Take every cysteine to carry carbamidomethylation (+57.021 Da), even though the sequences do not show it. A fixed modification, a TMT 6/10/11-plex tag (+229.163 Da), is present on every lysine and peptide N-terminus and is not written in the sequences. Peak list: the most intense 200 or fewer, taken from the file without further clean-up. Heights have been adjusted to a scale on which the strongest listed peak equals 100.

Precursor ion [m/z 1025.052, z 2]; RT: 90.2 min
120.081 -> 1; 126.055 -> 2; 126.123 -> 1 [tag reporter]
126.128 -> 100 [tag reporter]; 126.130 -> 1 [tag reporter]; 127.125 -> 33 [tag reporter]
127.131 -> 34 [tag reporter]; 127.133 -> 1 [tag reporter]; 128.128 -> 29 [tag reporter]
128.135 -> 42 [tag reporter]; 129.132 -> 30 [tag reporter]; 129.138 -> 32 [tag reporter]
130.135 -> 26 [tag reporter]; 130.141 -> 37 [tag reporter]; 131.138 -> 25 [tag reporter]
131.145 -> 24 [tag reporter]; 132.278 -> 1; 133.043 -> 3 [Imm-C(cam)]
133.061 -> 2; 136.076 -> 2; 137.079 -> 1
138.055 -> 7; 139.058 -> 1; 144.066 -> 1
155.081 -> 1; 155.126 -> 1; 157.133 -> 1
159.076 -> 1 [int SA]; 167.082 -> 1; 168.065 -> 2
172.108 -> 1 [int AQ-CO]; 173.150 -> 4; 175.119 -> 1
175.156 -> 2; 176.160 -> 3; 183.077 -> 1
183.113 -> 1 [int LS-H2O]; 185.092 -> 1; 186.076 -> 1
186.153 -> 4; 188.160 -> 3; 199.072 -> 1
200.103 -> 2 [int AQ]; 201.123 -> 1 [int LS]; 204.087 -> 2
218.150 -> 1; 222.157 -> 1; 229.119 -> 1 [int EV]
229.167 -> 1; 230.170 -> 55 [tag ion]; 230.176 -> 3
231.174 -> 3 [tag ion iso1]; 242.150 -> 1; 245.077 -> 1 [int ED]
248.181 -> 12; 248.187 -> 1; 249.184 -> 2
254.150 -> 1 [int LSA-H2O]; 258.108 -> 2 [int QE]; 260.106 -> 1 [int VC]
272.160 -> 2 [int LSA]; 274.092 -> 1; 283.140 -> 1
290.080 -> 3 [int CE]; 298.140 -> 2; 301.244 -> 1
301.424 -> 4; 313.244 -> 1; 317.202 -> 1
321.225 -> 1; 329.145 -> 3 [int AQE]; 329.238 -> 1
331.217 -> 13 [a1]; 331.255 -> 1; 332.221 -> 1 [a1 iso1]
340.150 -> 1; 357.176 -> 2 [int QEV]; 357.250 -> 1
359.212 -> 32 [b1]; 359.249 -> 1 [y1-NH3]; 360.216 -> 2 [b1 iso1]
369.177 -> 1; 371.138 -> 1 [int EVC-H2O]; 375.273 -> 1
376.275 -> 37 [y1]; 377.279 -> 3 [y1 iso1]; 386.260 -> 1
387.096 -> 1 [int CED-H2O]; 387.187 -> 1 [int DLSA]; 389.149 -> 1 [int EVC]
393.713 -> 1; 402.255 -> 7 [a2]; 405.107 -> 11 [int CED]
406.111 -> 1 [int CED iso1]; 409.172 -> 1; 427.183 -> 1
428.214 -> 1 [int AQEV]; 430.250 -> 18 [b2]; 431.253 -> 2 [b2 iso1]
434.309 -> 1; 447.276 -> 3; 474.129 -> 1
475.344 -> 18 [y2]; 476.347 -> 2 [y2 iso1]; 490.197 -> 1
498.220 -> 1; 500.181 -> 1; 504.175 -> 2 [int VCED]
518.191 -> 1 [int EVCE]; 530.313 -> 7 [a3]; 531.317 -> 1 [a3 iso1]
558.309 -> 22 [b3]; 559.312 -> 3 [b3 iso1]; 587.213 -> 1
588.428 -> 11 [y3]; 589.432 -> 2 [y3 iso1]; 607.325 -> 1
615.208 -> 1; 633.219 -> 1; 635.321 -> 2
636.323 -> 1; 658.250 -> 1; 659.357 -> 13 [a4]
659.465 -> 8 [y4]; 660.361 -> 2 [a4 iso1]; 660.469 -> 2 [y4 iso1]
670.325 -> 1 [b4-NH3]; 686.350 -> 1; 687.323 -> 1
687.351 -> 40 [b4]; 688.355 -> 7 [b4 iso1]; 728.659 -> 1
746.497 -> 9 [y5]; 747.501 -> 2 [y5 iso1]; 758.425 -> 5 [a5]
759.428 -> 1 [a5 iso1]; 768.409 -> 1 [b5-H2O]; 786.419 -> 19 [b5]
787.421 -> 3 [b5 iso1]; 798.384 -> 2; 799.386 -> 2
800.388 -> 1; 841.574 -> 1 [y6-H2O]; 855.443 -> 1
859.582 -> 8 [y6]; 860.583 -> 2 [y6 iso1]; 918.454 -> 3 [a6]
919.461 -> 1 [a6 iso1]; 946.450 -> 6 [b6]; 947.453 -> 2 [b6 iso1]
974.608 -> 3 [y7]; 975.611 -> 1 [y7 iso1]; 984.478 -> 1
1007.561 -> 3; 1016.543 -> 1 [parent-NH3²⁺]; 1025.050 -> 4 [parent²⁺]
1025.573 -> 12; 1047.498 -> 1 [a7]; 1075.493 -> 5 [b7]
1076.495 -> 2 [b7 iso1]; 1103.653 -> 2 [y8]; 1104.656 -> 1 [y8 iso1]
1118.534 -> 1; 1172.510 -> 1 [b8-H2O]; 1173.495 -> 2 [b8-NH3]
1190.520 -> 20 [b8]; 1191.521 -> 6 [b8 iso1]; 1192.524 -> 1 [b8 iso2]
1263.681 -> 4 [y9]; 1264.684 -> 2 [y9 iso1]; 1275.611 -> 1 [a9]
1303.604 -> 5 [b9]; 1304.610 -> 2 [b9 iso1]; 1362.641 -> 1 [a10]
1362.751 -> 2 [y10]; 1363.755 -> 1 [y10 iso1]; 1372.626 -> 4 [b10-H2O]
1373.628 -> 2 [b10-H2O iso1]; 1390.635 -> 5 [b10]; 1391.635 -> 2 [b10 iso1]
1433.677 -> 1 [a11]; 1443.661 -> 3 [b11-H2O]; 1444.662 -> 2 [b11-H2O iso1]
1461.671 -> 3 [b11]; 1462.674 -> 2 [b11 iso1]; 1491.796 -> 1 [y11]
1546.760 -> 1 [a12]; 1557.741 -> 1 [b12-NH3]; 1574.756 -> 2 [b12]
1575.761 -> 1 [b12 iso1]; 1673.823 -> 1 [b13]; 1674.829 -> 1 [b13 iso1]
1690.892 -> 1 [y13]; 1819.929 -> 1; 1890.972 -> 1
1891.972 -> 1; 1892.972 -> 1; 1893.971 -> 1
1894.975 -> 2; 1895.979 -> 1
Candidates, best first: {"EAQEVCEDLSALVK": "secure"}
Mods: only the fixed ones
Molecular formula: C82[13C]8H151N19[15N]2O30S
Monoisotopic mass: 2048.0866 Da
Bonds covered: 13 of 13
From protein: Dystonin (Dst, Q91ZU6)
Protein positions: 4726-4739
Organism: Mus musculus
Measured neutral mass: 2048.089 Da

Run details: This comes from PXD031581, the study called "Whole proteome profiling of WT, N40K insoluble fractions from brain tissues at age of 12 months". The specimen is from Mus musculus. Insoluble proteome of hippocampus from 12-month-old wild-type and N40K transgenic mice (splicing-related Alzheimer's disease model) was profiled to find protein changes in insoluble fractions. Samples were TMT-multiplexed and fractionated by basic pH reverse-phase chromatography before LC-MS/MS. Sample details: run type: fraction series; material: hippocampus; time: 12 months of age; extract: RIPA-insoluble fraction (8 M urea, 2% SDS); tmt mix: wild type and N40K transgenic; fraction: 30. Digested with trypsin. These are HCD spectra acquired on Q Exactive HF.